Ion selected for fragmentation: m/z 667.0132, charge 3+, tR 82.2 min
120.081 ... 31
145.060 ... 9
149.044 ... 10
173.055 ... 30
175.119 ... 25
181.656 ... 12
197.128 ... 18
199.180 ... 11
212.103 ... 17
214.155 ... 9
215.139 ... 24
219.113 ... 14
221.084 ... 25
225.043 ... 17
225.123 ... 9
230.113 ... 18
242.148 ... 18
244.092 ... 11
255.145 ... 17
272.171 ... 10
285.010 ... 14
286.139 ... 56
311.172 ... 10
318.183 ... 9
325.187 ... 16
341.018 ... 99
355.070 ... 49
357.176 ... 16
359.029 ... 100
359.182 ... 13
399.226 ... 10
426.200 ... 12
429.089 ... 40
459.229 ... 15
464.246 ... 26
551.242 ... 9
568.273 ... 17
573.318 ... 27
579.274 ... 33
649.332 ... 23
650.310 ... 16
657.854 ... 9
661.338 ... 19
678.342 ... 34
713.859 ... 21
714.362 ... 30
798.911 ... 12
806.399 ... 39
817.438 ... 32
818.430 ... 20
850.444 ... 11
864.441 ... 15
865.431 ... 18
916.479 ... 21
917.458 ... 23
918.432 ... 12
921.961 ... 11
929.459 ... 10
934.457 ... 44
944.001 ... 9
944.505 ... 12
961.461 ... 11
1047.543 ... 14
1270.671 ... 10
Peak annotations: {"175.119": "y1", "255.145": "y2-NH3", "272.171": "y2", "573.318": "y5", "661.338": "prec-NH3^3+", "713.859": "b12^2+", "714.362": "b12^2+ iso1", "798.911": "b14^2+", "864.441": "b15^2+", "921.961": "y16^2+", "961.461": "y8", "1270.671": "y11"}
Candidate peptides:
* RDEATRPLVIC[Carbamidomethyl]DLGMPR [0.90]
Modified residues: carbamidomethylation on C11
Monoisotopic mass: 1998.0139 Da
Precursor error: +1.9 ppm
Matched intensity: 15%
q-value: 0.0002
Protein match: Glutamyl-tRNA reductase (hemA, P9WMP7)
Position in protein: 276-292
Species: Mycobacterium tuberculosis
Neutral mass: 1998.018 Da

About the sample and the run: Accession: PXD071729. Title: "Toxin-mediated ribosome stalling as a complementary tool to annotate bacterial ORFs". Source organism: Mycobacterium tuberculosis H37Rv. The peptides result from digestion with trypsin. What were the spectra measured on? Orbitrap Eclipse.